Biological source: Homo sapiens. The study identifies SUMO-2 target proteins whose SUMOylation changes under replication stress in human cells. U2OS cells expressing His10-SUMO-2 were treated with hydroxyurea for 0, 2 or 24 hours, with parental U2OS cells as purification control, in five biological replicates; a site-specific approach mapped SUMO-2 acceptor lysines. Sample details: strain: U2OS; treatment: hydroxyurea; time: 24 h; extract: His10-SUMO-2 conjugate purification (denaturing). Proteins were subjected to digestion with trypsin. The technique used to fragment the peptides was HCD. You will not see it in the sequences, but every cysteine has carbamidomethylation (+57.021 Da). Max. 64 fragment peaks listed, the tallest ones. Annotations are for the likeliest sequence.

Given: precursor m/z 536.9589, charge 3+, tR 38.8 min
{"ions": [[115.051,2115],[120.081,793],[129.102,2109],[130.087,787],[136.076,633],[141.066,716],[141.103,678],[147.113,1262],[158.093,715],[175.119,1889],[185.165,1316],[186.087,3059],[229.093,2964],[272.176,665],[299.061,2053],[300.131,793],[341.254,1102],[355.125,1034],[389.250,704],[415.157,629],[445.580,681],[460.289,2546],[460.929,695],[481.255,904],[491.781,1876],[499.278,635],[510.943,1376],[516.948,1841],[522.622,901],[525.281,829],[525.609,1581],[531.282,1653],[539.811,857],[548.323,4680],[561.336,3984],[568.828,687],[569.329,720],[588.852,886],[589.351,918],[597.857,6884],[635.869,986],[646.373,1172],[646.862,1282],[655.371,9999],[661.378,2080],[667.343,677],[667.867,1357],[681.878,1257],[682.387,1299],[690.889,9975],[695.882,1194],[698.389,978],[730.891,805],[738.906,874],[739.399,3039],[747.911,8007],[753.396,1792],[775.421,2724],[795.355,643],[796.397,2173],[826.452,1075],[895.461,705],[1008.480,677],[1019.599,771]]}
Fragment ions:
y1 +R: 175.12
y3 +TI: 389.25
y4 +A: 460.29
y5 +T: 561.34
y6 +H: 698.39
y7 +Q: 826.45
y8²⁺ +R: 491.78
y9²⁺ +I: 548.32
y10²⁺ +V: 597.86
y11²⁺ +D: 655.37
y12²⁺ +A: 690.89
y12³⁺: 460.93
y13²⁺ +N: 747.91
b1 +[+43.0058]-A: 115.05
b2 +N: 229.09
b3 +A: 300.13
b4 +D: 415.16
y1-NH3: 158.09
y9-NH3²⁺: 539.81
y10-H2O²⁺: 588.85
y11-NH3²⁺: 646.86
y12-H2O²⁺: 681.88
y13-H2O²⁺: 738.91
y13-NH3²⁺: 739.40
precursor-NH3³⁺: 531.28
int. NA: 186.09
y10-H2O²⁺ M+1: 589.35
Best match: [+43.0058]-ANADVIRQHTATIR 99%
Mods: carbamylation on the N-terminus; Elemental formula: C66H113N25O22; Precursor mass error: +3.5 ppm; Intensity explained: 64%; Protein: Zinc finger protein 462 (ZNF462, Q96JM2); Species: Homo sapiens; Residues whose order the peaks leave open: T12-I13